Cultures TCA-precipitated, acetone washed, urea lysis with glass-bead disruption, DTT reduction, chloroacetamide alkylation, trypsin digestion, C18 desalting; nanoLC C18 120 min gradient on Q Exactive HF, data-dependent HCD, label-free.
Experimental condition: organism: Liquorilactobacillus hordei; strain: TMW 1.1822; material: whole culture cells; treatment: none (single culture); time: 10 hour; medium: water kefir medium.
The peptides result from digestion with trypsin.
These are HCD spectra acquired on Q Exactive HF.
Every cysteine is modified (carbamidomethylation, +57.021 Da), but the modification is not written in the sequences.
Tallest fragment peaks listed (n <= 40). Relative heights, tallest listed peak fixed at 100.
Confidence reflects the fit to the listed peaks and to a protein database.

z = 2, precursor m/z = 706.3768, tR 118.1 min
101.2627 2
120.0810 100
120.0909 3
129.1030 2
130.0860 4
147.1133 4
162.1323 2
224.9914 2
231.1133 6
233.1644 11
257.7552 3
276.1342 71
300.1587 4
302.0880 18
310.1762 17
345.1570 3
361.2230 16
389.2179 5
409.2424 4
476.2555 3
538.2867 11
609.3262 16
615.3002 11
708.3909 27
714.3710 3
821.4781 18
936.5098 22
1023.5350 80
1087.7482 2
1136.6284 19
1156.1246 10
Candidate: AGFLSDIVAEVYK
Confidence: very strong, 99%
Modifications: none
Calculated mass: 1410.7395 Da
Explained intensity: 84%
Bond coverage: 10 of 12
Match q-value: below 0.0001
Source protein: DNA-directed RNA polymerase subunit beta' (rpoC, A0A3Q8CS41)
Residues: 619-631
Order taken from the database: A1-F3
Peaks accounted for:
mz,ion
120.0810,immonium F
1023.5350,y9
276.1342,b3
708.3909,y6
936.5098,y8
1136.6284,y10
821.4781,y7
310.1762,y2
361.2230,a4
609.3262,y5
538.2867,y4
389.2179,b4
409.2424,y3
130.0860,y1-NH3
147.1133,y1
476.2555,b5
129.1030,y1-H2O